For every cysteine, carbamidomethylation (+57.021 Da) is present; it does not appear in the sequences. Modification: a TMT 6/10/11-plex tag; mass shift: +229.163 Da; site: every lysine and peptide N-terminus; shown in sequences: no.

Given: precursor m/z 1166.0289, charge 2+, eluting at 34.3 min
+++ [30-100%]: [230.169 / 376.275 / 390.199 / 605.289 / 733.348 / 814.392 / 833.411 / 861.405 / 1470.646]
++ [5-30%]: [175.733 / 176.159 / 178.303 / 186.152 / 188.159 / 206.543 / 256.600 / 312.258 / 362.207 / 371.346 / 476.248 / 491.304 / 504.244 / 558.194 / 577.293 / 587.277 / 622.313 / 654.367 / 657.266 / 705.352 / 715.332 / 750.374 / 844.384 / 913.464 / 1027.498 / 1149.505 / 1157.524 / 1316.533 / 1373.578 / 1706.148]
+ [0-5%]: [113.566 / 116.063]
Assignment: CNTQQPGCENVCYDK (99%)
Modified residues: only the fixed ones
Precursor error: -2.7 ppm
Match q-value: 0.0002
Residues whose order the peaks leave open: G7-E9
Interpreted peaks:
376.275 y1
491.304 y2
654.367 y3
814.392 y4
913.464 y5
1027.498 y6
1373.578 y9
1470.646 y10
390.199 b1
504.244 b2
605.289 b3
733.348 b4
861.405 b5
587.277 b3-H2O
715.332 b4-H2O
844.384 b5-NH3
362.207 a1
476.248 a2
577.293 a3
705.352 a4
833.411 a5
1157.524 p-NH3²⁺
558.194 int PGCEN
657.266 int PGCENV
230.169 cleaved tag

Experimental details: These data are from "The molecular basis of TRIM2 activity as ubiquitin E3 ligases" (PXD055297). The study's record names Homo sapiens and Mus musculus. Peptides were generated by digestion with trypsin. Dissociation method: HCD.